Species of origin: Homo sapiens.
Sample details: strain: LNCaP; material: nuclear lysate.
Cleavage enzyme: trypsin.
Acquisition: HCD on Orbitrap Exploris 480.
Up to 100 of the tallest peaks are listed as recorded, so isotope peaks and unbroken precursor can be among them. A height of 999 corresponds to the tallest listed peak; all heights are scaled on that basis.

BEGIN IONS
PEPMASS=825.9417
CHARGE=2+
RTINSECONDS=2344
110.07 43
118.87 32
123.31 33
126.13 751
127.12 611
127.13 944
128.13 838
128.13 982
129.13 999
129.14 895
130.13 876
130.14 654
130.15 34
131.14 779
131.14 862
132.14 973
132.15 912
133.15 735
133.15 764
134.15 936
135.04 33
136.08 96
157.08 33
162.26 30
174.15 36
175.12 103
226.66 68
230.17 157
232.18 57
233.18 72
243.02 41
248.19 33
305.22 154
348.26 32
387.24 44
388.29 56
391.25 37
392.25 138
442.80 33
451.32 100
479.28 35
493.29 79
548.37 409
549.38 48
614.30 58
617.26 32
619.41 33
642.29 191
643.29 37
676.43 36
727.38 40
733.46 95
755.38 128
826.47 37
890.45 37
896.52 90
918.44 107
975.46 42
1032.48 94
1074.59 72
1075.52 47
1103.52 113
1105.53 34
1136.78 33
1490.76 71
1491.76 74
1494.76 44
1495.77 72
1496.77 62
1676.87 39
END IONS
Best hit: [TMTpro]-STC[Methylthio]IYGGAPK[TMTpro] (0.99)
Chemical formula: C60[13C]14H121N13[15N]4O20S2; Calculated monoisotopic mass: 1649.8766 Da; Intensity explained: 91%; Backbone bonds with an ion: 9 of 9; Observed mass: 1649.869 Da
Peaks accounted for: 451.32 [y1] | 548.37 [y2] | 619.41 [y3] | 676.43 [y4] | 733.46 [y5] | 896.52 [y6] | 392.25 [b1] | 493.29 [b2] | 642.29 [b3] | 755.38 [b4] | 918.44 [b5] | 975.46 [b6] | 1032.48 [b7] | 1103.52 [b8] | 614.30 [a3] | 727.38 [a4] | 890.45 [a5] | 1075.52 [a8] | 136.08 [Y immonium] | 305.22 [whole tag] | 126.13 [reporter] | 127.12 [reporter] | 127.13 [reporter] | 128.13 [reporter] | 128.13 [reporter] | 129.13 [reporter] | 129.14 [reporter] | 130.13 [reporter] | 130.14 [reporter] | 130.15 [reporter] | 131.14 [reporter] | 131.14 [reporter] | 132.14 [reporter] | 132.15 [reporter] | 133.15 [reporter] | 133.15 [reporter] | 134.15 [reporter] | 549.38 [y2 isotope] | 643.29 [b3 isotope]